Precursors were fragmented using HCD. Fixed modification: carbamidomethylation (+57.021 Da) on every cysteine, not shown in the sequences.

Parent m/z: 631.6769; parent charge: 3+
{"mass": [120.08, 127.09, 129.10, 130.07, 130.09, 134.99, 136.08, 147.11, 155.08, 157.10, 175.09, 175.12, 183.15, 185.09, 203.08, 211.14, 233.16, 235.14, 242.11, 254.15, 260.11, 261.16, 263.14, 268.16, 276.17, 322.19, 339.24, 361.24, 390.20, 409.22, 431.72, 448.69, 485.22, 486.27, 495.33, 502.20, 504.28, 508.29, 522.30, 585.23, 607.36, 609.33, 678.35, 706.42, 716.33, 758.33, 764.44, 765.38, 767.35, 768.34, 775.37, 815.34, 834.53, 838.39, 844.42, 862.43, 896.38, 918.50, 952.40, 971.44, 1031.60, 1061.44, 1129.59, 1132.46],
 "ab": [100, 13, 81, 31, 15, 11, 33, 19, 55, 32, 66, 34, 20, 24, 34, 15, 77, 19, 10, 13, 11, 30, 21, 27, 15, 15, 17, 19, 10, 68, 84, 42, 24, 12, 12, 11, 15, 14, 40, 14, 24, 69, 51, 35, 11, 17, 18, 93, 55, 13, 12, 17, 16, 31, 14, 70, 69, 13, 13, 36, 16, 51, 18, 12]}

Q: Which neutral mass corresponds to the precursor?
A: 1892.009 Da [(m/z − 1.00728) × 3].

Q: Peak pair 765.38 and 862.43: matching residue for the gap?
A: The gap amounts to 97.05; the matching residue is proline (P) at residue mass 97.05.

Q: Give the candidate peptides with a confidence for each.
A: {"FLEFKVPGIPSGMETLK": "99%"}

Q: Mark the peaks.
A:
ion	m/z
imm(F)	120.08
y7	765.38
y8 2+	431.72
y1-H2O	129.10
a2	233.16
y8	862.43
y6	678.35
b2	261.16
internal PGI	268.16
y1	147.11
y3	361.24
b6	764.44
y11	1129.59
b9	1031.60
internal EFKV	504.28
y1-NH3	130.09
y8-H2O	844.42
internal VPG	254.15
internal PSGME	502.20
internal PSG	242.11
b3	390.20